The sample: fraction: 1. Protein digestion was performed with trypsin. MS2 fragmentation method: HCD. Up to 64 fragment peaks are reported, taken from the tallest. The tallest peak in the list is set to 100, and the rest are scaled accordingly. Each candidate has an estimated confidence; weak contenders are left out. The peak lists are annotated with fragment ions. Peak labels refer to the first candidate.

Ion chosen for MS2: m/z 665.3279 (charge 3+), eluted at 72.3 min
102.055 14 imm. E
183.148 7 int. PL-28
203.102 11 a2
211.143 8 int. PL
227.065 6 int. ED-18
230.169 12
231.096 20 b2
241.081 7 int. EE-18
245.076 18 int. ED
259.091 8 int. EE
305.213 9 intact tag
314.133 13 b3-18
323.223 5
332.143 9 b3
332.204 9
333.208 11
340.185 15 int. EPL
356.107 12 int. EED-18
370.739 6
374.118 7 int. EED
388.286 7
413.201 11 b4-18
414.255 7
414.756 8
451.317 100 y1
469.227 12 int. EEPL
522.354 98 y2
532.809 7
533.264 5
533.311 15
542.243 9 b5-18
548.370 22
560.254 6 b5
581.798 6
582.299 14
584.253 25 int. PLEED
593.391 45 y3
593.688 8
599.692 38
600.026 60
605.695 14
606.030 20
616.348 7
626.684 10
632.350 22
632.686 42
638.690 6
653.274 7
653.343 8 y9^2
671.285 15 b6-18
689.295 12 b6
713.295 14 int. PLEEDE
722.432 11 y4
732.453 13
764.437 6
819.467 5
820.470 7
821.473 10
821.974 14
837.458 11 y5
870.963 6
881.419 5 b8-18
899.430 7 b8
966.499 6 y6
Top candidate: TETVEEPLEEDEAAK(+304.21), secure, 99%
Modifications: a TMTpro tag on K15; Intensity explained: 57%; Bond coverage: 11 of 14; Measured neutral mass: 1992.962 Da